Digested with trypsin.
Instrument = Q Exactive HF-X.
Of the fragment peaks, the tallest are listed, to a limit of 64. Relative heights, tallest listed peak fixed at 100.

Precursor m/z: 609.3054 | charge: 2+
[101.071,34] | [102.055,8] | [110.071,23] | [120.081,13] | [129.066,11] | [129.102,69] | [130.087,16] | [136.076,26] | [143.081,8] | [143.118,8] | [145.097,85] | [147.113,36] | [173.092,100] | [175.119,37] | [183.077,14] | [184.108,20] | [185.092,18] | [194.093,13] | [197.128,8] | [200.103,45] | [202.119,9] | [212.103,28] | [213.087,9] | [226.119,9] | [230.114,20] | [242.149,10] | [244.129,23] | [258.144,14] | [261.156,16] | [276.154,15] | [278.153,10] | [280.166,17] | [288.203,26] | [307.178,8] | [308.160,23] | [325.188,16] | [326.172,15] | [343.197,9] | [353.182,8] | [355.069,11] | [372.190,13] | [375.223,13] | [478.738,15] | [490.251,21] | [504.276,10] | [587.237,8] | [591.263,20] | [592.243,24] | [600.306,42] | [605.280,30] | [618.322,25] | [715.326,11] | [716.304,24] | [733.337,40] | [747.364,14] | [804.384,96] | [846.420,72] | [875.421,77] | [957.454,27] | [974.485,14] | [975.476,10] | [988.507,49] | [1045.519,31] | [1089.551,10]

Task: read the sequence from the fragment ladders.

Converting the precursor at m/z 609.3054 (2+) to neutral mass gives 1216.596 Da.

y series (read from the C-terminus; start 19.018, water plus a proton):
y1 147.113: +128.095 = K
y2 276.154: +129.041 = E
y3 375.223: +99.069 = V
y4 490.251: +115.028 = D
y5 605.280: +115.029 = D
y6 733.337: +128.057 = Q
y7 846.420: +113.083 = L/I
y8 974.485: +128.065 = Q
y9 1045.519: +71.034 = A
Remainder from the last y ion to MH+: 172.08 = possibly A + T (order not shown)

Take a proton (1.007) as the start and read the b series from the N-terminus:
b2 173.092: +172.085 = possibly A + T (order not shown)
b3 244.129: +71.037 = A
b4 372.190: +128.061 = Q

That gives <172.085>AQLQDDVEK; these steps do not settle the rest. Leu and Ile weigh the same, so both are written L.

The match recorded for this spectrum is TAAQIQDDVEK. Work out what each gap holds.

The gap of 172.085 is TA, calculated 172.085.
Calculated mass 1216.594 Da; observed 1216.596 Da.

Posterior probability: 99%
Labelled peaks:
173.092	b2+
145.097	a2+
846.420	y7+
129.102	y1-H2O+
200.103	int. AQ
600.306	precursor-H2O++
733.337	y6+
147.113	y1+
101.071	immonium Q
1045.519	y9+
605.280	y5+
957.454	y8-NH3+
716.304	y6-NH3+
244.129	b3+
490.251	y4+
130.087	y1-NH3+
276.154	y2+
478.738	y8-H2O++
974.485	y8+
258.144	y2-H2O+
372.190	b4+
375.223	y3+
715.326	y6-H2O+
242.149	int. QI
226.119	b3-H2O+
143.081	int. AA
102.055	immonium E